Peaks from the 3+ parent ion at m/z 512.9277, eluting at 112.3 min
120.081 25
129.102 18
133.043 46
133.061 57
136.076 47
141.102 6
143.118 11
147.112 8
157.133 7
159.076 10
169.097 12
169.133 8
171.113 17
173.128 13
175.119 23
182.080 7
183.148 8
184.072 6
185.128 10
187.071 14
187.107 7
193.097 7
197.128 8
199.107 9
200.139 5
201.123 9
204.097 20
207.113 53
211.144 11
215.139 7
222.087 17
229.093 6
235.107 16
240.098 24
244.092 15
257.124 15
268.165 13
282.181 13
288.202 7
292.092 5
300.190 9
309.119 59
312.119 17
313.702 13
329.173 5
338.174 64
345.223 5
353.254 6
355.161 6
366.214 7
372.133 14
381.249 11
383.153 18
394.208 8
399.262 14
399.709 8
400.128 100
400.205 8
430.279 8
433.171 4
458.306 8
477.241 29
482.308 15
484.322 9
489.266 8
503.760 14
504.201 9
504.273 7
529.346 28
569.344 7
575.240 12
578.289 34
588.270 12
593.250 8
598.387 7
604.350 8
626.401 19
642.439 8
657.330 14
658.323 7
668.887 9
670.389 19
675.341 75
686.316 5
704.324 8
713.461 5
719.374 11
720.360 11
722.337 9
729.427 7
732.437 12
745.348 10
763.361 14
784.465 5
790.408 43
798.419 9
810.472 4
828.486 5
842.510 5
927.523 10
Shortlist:
#1 [+57.0215]-ETYAALGVPTGSASR: 60%
#2 E[+57.0215]TYAALGVPTGSASR: 25%
Neutral mass: 1535.761 Da
Peak annotations (best match): immonium Y = 136.076 | a1 = 159.076 | y1 = 175.119 | b1 = 187.071 | y7-H2O²⁺ = 329.173 | y7²⁺ = 338.174 | b3-H2O = 433.171 | y5 = 477.241 | b5-H2O = 575.240 | y6 = 578.289 | b5 = 593.250 | y7-H2O = 657.330 | y7 = 675.341 | b7-H2O = 745.348 | b7 = 763.361

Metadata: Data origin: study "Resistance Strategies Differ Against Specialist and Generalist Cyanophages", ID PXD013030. The sample: organism: Synechococcus; treatment: cyanophage infection. The peptides result from digestion with trypsin. Acquisition details: instrument Q Exactive, fragmentation HCD.